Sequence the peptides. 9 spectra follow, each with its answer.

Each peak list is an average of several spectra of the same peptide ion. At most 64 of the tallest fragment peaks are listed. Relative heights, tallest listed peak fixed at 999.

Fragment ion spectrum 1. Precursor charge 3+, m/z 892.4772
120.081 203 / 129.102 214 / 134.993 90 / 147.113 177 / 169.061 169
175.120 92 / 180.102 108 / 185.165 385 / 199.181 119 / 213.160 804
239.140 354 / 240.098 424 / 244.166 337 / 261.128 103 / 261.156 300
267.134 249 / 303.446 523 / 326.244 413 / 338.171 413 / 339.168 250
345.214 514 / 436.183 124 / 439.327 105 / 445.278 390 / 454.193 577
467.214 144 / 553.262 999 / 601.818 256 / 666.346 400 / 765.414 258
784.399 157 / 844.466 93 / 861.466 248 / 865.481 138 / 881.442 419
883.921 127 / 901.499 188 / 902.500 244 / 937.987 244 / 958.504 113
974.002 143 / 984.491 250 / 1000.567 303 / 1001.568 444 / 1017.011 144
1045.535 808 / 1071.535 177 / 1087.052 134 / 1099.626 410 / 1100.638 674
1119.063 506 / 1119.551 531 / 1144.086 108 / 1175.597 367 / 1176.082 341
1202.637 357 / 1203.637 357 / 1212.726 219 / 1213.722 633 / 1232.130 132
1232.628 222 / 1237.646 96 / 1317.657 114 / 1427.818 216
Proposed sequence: VIILM(ox)GSAIGTSEEVVDELLTRGEK [0.90]
Monoisotopic mass: 2674.4099 Da | Intensity explained: 24%
Labelled peaks: 147.113 (y1), 881.442 (y16(2+)), 937.987 (y17(2+)), 1045.535 (y20(2+)), 1175.597 (y22(2+)), 1232.130 (y23(2+)), 213.160 (b2), 326.244 (b3), 439.327 (b4), 129.102 (y1-H2O), 185.165 (a2), 1176.082 (y22(2+) 13C), 1232.628 (y23(2+) 13C)

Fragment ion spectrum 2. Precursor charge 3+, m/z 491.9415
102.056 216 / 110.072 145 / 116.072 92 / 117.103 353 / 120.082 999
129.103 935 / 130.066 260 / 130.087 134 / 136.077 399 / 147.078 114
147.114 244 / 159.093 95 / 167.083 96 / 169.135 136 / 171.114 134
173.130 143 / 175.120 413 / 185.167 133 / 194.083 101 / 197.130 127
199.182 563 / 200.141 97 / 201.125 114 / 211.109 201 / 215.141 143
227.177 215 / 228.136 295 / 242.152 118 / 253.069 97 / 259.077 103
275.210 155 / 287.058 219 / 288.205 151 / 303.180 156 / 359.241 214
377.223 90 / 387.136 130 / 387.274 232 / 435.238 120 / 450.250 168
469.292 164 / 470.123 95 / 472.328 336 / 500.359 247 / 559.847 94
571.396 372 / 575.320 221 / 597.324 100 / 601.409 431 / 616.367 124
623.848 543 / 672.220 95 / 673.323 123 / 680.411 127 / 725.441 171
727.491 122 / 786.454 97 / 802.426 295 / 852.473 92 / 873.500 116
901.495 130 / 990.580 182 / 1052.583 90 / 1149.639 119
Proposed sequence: VQPPSIYDWIKK [0.99]
Monoisotopic mass: 1472.8028 Da | Intensity explained: 28% | Source protein: DNA-binding transcriptional repressor RacR (racR, P76062)
Labelled peaks: 147.114 (y1), 275.210 (y2), 852.473 (y6), 1052.583 (y8), 1149.639 (y9), 575.320 (y9(2+)), 623.848 (y10(2+)), 228.136 (b2), 129.103 (y1-H2O), 130.087 (y1-NH3), 211.109 (b2-NH3), 200.141 (a2), 673.323 (PPSIYD internal), 136.077 (imm. Y), 159.093 (imm. W)

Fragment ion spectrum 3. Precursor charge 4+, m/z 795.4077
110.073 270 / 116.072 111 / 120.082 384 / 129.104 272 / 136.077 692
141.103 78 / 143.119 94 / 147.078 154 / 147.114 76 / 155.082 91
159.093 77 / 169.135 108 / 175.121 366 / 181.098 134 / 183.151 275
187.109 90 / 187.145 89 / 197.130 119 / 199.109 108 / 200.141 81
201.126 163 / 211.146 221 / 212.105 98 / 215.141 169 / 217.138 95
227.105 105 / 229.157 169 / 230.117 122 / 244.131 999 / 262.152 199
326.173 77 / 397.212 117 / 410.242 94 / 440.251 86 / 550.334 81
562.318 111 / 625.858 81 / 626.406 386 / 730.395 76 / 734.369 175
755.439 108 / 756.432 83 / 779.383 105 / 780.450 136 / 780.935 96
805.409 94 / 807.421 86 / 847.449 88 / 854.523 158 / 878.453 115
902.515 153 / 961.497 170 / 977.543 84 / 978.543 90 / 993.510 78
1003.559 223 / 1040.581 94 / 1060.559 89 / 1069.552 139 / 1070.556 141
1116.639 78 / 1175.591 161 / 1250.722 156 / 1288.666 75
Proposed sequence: VSLIHVDVN(deam)YSDLYTGLIDVNLGDMQKR [0.90]
Monoisotopic mass: 3177.6016 Da | Intensity explained: 25% | Source protein: Universal stress protein A (uspA, P0AED0)
Labelled peaks: 175.121 (y1), 562.318 (y4), 734.369 (y6), 847.449 (y7), 961.497 (y8), 1060.559 (y9), 1175.591 (y10), 1288.666 (y11), 187.109 (b2), 550.334 (b5), 978.543 (b9), 993.510 (b18-H2O(2+)), 110.073 (imm. H), 136.077 (imm. Y)

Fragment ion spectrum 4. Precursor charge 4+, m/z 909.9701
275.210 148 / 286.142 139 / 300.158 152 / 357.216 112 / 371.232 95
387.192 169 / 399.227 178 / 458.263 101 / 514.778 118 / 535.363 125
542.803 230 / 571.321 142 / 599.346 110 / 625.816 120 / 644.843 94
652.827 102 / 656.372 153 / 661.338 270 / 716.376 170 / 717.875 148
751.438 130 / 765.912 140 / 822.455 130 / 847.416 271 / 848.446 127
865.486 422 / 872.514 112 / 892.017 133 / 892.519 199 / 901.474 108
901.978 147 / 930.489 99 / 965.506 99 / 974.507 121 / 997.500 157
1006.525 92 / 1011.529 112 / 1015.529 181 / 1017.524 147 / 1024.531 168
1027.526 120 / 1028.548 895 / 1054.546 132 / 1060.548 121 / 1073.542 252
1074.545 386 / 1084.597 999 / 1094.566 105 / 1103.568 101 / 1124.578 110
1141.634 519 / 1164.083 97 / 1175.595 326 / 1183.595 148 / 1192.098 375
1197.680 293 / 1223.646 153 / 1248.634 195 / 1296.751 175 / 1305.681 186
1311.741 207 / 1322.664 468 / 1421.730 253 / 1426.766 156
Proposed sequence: VKETPNATWPVHAVITN(deam)STYDGLLYNTDFIKK [0.99]
Monoisotopic mass: 3635.8512 Da | Intensity explained: 48% | Source protein: Inducible lysine decarboxylase (cadA, P0A9H3)
Labelled peaks: 275.210 (y2), 535.363 (y4), 751.438 (y6), 865.486 (y7), 1028.548 (y8), 514.778 (y8(2+)), 1141.634 (y9), 571.321 (y9(2+)), 1311.741 (y11), 656.372 (y11(2+)), 1426.766 (y12), 997.500 (y17(2+)), 1103.568 (y19(2+)), 1305.681 (y23(2+)), 1060.548 (y28(3+)), 357.216 (b3), 458.263 (b4), 1027.526 (b9), 1124.578 (b10), 1223.646 (b11), 716.376 (b13(2+)), 765.912 (b14(2+)), 822.455 (b15(2+)), 930.489 (b17(2+)), 1024.531 (b19(2+)), 1192.098 (b22(2+)), 1248.634 (b23(2+)), 1011.529 (y8-NH3), 1094.566 (y19-H2O(2+)), 1015.529 (b19-H2O(2+)), 286.142 (DGL internal), 399.227 (DGLL internal)

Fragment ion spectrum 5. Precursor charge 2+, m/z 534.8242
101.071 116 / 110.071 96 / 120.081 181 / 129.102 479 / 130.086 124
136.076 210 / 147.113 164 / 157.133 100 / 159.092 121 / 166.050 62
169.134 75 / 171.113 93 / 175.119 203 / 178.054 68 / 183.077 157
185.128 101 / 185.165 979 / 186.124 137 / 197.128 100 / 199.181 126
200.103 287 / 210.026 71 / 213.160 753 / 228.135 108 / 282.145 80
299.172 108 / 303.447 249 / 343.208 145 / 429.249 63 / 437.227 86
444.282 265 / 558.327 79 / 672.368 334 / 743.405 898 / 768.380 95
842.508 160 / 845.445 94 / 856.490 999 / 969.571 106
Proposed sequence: VLIANNPSLK [0.99]
Monoisotopic mass: 1067.6339 Da | Intensity explained: 63% | Source protein: Poly-beta-1,6-N-acetyl-D-glucosamine N-deacetylase (pgaB, P75906)
Labelled peaks: 147.113 (y1), 444.282 (y4), 558.327 (y5), 672.368 (y6), 743.405 (y7), 856.490 (y8), 969.571 (y9), 213.160 (b2), 129.102 (y1-H2O), 130.086 (y1-NH3), 185.165 (a2), 157.133 (IA-CO internal), 185.128 (IA internal), 299.172 (IAN internal)

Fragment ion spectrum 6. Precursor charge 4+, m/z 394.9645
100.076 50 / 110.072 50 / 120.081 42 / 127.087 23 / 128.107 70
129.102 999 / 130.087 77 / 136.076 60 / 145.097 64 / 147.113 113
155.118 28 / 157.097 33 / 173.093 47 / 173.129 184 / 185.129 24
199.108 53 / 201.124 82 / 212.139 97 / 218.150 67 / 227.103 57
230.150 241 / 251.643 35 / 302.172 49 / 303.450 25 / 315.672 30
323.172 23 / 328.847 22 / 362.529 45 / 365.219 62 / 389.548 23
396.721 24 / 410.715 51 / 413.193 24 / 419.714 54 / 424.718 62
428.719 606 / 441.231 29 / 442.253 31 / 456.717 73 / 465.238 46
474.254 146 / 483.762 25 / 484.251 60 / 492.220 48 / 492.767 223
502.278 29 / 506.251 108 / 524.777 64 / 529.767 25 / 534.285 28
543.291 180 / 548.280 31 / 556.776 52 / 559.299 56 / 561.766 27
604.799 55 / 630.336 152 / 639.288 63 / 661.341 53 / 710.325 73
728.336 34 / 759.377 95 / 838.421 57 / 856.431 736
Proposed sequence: VGVIM(ox)QDKGDTAKAK [0.90]
Monoisotopic mass: 1575.8290 Da | Intensity explained: 28% | Source protein: Cell division coordinator CpoB (cpoB, P45955)
Labelled peaks: 147.113 (y1), 218.150 (y2), 604.799 (y11(2+)), 661.341 (y12(2+)), 441.231 (y12(3+)), 474.254 (y13(3+)), 157.097 (b2), 759.377 (b7), 130.087 (y1-NH3), 201.124 (y2-NH3), 129.102 (a2)

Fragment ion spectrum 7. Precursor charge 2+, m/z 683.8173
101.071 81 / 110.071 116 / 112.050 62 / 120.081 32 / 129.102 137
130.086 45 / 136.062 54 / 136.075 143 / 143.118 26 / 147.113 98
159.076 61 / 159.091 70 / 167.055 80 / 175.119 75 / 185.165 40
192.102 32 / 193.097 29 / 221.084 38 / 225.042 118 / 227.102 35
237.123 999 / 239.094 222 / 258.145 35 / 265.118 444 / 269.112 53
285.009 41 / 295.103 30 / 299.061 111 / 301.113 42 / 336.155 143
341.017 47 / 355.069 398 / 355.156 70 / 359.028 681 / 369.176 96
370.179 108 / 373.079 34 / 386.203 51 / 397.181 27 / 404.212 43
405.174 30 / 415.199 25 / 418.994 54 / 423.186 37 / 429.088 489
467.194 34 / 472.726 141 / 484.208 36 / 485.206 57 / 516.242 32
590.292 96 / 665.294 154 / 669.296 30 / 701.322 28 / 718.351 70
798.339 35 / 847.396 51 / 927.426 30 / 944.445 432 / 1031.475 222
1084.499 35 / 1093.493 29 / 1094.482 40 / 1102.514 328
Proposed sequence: TYASPEQWQEK [0.99]
Monoisotopic mass: 1365.6201 Da | Intensity explained: 54% | Source protein: Phosphoenolpyruvate carboxykinase (ATP) (pckA, P22259)
Labelled peaks: 147.113 (y1), 404.212 (y3), 590.292 (y4), 718.351 (y5), 847.396 (y6), 944.445 (y7), 472.726 (y7(2+)), 1031.475 (y8), 516.242 (y8(2+)), 1102.514 (y9), 265.118 (b2), 336.155 (b3), 423.186 (b4), 129.102 (y1-H2O), 130.086 (y1-NH3), 258.145 (y2-H2O), 386.203 (y3-H2O), 701.322 (y5-NH3), 415.199 (y6-H2O(2+)), 927.426 (y7-NH3), 1084.499 (y9-H2O), 405.174 (b4-H2O), 237.123 (a2), 159.076 (AS internal), 227.102 (PE internal), 355.156 (PEQ internal), 669.296 (PEQWQ internal), 798.339 (PEQWQE internal), 101.071 (imm. Q), 136.075 (imm. Y), 159.091 (imm. W)

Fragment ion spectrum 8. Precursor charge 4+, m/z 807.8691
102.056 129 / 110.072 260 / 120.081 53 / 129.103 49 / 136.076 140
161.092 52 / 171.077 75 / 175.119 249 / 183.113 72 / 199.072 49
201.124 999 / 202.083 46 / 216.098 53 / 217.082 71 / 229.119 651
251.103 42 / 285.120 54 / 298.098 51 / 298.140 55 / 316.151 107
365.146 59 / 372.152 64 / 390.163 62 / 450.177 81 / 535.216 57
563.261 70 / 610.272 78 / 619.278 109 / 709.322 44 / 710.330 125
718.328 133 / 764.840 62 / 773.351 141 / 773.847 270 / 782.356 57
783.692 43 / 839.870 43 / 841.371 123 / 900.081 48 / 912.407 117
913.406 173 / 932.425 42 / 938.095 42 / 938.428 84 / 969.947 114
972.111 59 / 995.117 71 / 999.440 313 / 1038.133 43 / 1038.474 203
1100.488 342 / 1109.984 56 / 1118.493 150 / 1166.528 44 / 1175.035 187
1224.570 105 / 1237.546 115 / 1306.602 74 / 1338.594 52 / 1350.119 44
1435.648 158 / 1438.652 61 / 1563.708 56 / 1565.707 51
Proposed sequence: VESTNSYVLC(cam)HLFDQPTHTSAMFIC(cam)DR [0.99]
Monoisotopic mass: 3227.4474 Da | Intensity explained: 88% | Source protein: Zinc uptake regulation protein (zur, P0AC51)
Labelled peaks: 175.119 (y1), 450.177 (y3), 563.261 (y4), 710.330 (y5), 841.371 (y6), 912.407 (y7), 999.440 (y8), 1100.488 (y9), 1237.546 (y10), 619.278 (y10(2+)), 1338.594 (y11), 1435.648 (y12), 718.328 (y12(2+)), 1563.708 (y13), 782.356 (y13(2+)), 839.870 (y14(2+)), 913.406 (y15(2+)), 969.947 (y16(2+)), 1038.474 (y17(2+)), 1118.493 (y18(2+)), 1175.035 (y19(2+)), 783.692 (y19(3+)), 1224.570 (y20(2+)), 900.081 (y22(3+)), 938.095 (y23(3+)), 229.119 (b2), 316.151 (b3), 610.272 (y10-H2O(2+)), 709.322 (y12-H2O(2+)), 773.351 (y13-H2O(2+)), 773.847 (y13-NH3(2+)), 1109.984 (y18-NH3(2+)), 1166.528 (y19-NH3(2+)), 298.140 (b3-H2O), 201.124 (a2), 199.072 (ES-H2O internal), 202.083 (NS internal), 216.098 (TN internal), 217.082 (ES internal), 251.103 (SY internal), 298.098 (C(cam)H internal), 365.146 (NSY internal), 390.163 (STNS internal), 102.056 (imm. E), 110.072 (imm. H), 120.081 (imm. F), 136.076 (imm. Y), 938.428 (y23(3+) 13C)

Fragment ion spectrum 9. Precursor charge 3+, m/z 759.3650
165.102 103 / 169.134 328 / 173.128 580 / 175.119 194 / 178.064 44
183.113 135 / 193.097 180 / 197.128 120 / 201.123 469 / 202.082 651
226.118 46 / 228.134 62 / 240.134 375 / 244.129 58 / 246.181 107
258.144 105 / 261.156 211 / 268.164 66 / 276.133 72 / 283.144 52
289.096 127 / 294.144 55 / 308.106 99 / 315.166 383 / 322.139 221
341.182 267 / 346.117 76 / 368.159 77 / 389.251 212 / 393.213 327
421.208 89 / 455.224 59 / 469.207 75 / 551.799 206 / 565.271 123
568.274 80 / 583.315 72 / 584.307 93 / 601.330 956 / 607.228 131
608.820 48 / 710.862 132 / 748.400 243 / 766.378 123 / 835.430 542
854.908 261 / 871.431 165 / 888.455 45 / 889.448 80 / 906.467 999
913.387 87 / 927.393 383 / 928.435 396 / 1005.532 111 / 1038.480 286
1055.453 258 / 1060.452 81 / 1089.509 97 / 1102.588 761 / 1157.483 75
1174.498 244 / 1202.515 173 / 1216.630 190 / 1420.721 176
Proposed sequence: VTGYFC(cam)QGFNPVASFPDKNK [0.99]
Monoisotopic mass: 2275.0732 Da | Intensity explained: 75% | Source protein: Formate dehydrogenase, nitrate-inducible, major subunit (fdnG, P24183)
Labelled peaks: 261.156 (y2), 389.251 (y3), 601.330 (y5), 748.400 (y6), 835.430 (y7), 906.467 (y8), 1005.532 (y9), 1102.588 (y10), 551.799 (y10(2+)), 1216.630 (y11), 608.820 (y11(2+)), 1420.721 (y13), 710.862 (y13(2+)), 854.908 (y15(2+)), 928.435 (y16(2+)), 1038.480 (y18(2+)), 201.123 (b2), 258.144 (b3), 421.208 (b4), 568.274 (b5), 913.387 (b8), 1060.452 (b9), 1174.498 (b10), 244.129 (y2-NH3), 583.315 (y5-H2O), 584.307 (y5-NH3), 888.455 (y8-H2O), 889.448 (y8-NH3), 766.378 (y14-NH3(2+)), 183.113 (b2-H2O), 240.134 (b3-H2O), 173.128 (a2), 393.213 (a4), 169.134 (PV-CO internal), 197.128 (PV internal), 268.164 (PVA internal), 289.096 (C(cam)Q internal), 308.106 (FC(cam) internal), 322.139 (TGY internal), 341.182 (PDK internal), 346.117 (C(cam)QG internal), 368.159 (GYF internal), 455.224 (PDKN internal), 469.207 (TGYF internal)

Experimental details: The sample derives from Escherichia coli. Fragmentation used: HCD.